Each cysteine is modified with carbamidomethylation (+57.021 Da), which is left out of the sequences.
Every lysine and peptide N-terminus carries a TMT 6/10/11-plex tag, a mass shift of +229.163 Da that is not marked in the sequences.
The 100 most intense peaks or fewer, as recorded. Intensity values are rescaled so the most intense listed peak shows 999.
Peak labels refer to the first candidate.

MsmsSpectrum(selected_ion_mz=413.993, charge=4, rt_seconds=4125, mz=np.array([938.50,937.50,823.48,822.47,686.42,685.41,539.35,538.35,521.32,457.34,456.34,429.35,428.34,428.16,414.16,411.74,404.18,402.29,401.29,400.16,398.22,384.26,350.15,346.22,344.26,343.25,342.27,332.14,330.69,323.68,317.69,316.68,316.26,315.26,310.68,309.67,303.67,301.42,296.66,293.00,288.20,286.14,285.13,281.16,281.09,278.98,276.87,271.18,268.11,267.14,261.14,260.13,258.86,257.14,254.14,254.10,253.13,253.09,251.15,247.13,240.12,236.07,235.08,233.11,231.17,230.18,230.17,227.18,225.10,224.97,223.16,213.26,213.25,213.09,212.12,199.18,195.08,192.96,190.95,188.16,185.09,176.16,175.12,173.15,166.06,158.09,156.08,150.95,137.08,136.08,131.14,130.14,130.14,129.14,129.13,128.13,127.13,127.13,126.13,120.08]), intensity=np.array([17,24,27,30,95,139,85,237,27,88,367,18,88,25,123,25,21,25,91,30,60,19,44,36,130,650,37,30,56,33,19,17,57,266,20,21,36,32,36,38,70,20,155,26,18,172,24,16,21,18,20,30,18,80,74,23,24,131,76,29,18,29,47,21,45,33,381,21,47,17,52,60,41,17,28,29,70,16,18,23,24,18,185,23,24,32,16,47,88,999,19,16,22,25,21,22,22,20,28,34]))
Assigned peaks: 175.12 y1 +R; 288.20 y2 +L; 401.29 y3 +L; 538.35 y4 +H; 685.41 y5 +F; 822.47 y6 +H; 411.74 y6^2+; 937.50 y7 +D; 343.25 b1 +L; 456.34 b2 +L; 158.09 y1-NH3; 271.18 y2-NH3; 384.26 y3-NH3; 521.32 y4-NH3; 315.26 a1; 428.34 a2; 185.09 int. PD-CO; 199.18 int. LL-CO; 213.09 int. PD; 223.16 int. HL-CO; 225.10 int. DH-CO; 227.18 int. LL; 251.15 int. HL; 253.09 int. DH; 257.14 int. HF-CO; 285.13 int. HF; 350.15 int. PDH; 398.22 int. FHL; 400.16 int. DHF; 120.08 immonium F; 136.08 immonium Y; 230.17 whole tag; 126.13 tag reporter; 127.13 tag reporter; 127.13 tag reporter; 128.13 tag reporter; 129.13 tag reporter; 129.14 tag reporter; 130.14 tag reporter; 130.14 tag reporter; 131.14 tag reporter; 137.08 immonium Y M+1; 231.17 whole tag M+1; 254.10 int. DH M+1; 286.14 int. HF M+1; 316.26 a1 M+1; 344.26 b1 M+1; 402.29 y3 M+1; 429.35 a2 M+1; 457.34 b2 M+1; 539.35 y4 M+1; 686.42 y5 M+1; 823.48 y6 M+1; 938.50 y7 M+1
ID: LLYPDHFHLLR (almost certain)
Elemental formula: C77[13C]4H122N19[15N]O17
Calculated mass: 1651.9401 Da
Backbone bonds with an ion: 9 of 10
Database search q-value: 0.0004
Protein match: Serine/threonine-protein phosphatase 5 (Ppp5c, Q60676)
Precursor neutral mass: 1651.943 Da
Order taken from the database: Y3-P4

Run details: Taxonomy: Mus musculus. Sample details: run type: fraction series; material: hippocampus; time: 12 months of age; extract: RIPA-insoluble fraction (8 M urea, 2% SDS); tmt mix: wild type and N40K transgenic; fraction: 33. The protein sample was treated with trypsin for digestion. MS2 spectra: HCD, acquired on Q Exactive HF.